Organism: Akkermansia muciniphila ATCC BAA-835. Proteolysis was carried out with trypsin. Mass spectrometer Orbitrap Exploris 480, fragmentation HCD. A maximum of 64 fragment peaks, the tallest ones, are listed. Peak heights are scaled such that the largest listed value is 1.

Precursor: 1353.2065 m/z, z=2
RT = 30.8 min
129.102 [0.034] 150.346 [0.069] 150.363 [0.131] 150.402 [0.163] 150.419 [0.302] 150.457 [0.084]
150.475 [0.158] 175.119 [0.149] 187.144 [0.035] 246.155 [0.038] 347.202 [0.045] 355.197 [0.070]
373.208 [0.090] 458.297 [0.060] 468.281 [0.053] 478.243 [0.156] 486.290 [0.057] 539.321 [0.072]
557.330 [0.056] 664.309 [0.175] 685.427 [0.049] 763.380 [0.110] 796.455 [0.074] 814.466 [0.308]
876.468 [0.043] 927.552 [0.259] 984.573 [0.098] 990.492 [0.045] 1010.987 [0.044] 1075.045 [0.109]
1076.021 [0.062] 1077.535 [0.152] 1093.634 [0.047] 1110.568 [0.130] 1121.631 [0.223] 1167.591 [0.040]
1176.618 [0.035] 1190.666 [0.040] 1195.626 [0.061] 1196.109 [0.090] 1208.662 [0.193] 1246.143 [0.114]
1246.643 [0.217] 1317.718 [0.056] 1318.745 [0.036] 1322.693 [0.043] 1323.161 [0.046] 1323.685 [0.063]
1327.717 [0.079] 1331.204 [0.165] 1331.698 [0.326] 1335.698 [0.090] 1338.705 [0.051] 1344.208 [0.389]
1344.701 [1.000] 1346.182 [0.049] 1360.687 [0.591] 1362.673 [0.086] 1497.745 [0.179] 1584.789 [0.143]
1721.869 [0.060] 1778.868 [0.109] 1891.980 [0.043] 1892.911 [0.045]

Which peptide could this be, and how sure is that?
1. TITGIAKEIGHSHPSVSNIVGEMTAR: 99%

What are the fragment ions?
1344.70: precursor-NH3^2, 1360.69: y13, 1344.21: precursor-H2O^2, 814.47: b8, 927.55: b9, 1121.63: b11, 1246.64: y24^2 M+1, 1208.66: b12, 1497.75: y14, 664.31: y6, 478.24: y4, 1077.54: y10, 175.12: y1, 1584.79: y15, 1110.57: y21^2, 1246.14: y24^2, 763.38: y7, 1075.05: y20^2, 1778.87: y17, 984.57: b10, 373.21: b4, 1327.72: b13-H2O, 796.46: b8-H2O, 539.32: b6-H2O, 355.20: b4-H2O, 1195.63: y23^2, 1721.87: y16, 458.30: a5, 486.29: b5, 557.33: b6, 468.28: b5-H2O, 685.43: b7, 1093.63: a11, 347.20: y3, 990.49: y9, 1010.99: y19^2, 876.47: y8, 1190.67: b12-H2O, 246.16: y2, 1176.62: y11, 187.14: a2

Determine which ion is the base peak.
m/z 1344.701 corresponds to precursor-NH3^2, i.e. the whole peptide after loss of ammonia.